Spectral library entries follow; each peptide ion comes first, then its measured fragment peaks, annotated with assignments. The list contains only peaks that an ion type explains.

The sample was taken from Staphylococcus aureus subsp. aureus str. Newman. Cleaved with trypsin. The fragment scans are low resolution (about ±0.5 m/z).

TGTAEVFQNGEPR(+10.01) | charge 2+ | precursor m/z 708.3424
{1134.6, 196} b11
{1117.5, 84} b11-NH3
{1116.7, 65} b11-H2O
{1085.5, 174} y9
{988.5, 87} b10-H2O 13C
{987.6, 193} b10-H2O
{956.5, 259} y8
{948.6, 49} b9
{931.5, 37} b9-NH3
{857.5, 590} y7
{834.5, 56} b8
{699.1, 1000} precursor-H2O^2+
{688.4, 112} b7-H2O
{582.3, 247} y5
{559.3, 112} b6
{541.3, 152} b6-H2O
{468.3, 108} y4
{460.3, 52} b5
{442.2, 66} b5-H2O
{432.2, 65} a5
{411.3, 45} y3
{282.1, 177} y2
Estimated probability: 0.99

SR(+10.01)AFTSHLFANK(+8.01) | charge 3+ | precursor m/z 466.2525
{910.5, 37} b8
{798.5, 38} b7 13C
{797.5, 154} b7
{737.6, 37} y6
{660.4, 432} b6
{642.4, 138} b6-H2O
{622.0, 604} b11^2+
{600.4, 640} y5
{564.7, 290} b10^2+
{529.4, 415} b9^2+
{487.3, 562} y4
{455.9, 746} b8^2+
{454.3, 1000} b4-H2O or y8-H2O^2+
{399.3, 829} b7^2+
{390.2, 406} b7-H2O^2+
{369.3, 247} y6^2+
{340.2, 106} y3
{252.2, 270} y2-NH3
{251.2, 70} y2-H2O
{226.1, 129} a2
{155.1, 105} y1
{137.1, 147} y1-H2O
Estimated probability: 0.98